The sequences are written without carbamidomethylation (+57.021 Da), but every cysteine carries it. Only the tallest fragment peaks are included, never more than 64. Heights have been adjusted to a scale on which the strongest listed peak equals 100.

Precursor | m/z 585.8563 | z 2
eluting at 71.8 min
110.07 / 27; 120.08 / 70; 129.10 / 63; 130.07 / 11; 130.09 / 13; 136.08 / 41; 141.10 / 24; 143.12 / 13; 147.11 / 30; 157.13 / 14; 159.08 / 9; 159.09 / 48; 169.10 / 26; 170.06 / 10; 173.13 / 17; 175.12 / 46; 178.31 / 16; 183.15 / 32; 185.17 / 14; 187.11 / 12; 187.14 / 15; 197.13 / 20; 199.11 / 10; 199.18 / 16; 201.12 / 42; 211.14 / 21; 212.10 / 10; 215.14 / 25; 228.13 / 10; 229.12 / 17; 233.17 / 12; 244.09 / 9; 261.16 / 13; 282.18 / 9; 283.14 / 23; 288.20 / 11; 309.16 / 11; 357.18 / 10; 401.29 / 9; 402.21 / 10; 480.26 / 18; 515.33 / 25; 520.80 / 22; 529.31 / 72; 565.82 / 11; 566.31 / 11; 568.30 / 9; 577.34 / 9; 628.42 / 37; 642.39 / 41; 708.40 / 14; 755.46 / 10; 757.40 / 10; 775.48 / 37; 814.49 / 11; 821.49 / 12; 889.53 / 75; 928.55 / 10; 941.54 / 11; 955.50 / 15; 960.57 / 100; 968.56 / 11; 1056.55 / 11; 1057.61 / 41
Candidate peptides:
1) LPANFINLLR | 99%
Formula: C55H91N15O13
Error: +5.1 ppm
Cleavages seen: 9 of 9
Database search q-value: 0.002
Neutral mass: 1169.698 Da
Order taken from the database: none
Assignments: 120.08 is immonium F, 141.10 is internal PA-28, 169.10 is internal PA, 175.12 is y1, 183.15 is a2, 211.14 is b2, 228.13 is internal IN, 233.17 is internal FI-28, 261.16 is internal FI, 282.18 is b3, 283.14 is internal PAN, 288.20 is y2, 401.29 is y3, 515.33 is y4, 520.80 is y9-17^2, 529.31 is y9^2, 577.34 is precursor-17^2, 628.42 is y5, 775.48 is y6, 889.53 is y7, 960.57 is y8, 1057.61 is y9

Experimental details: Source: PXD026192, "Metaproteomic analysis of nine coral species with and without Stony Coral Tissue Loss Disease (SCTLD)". Sample conditions: organism: Diploria labyrinthiformis; material: coral nubbin (tissue with skeleton). The proteins underwent trypsin digestion. The instrument in this experiment was Orbitrap Fusion Lumos.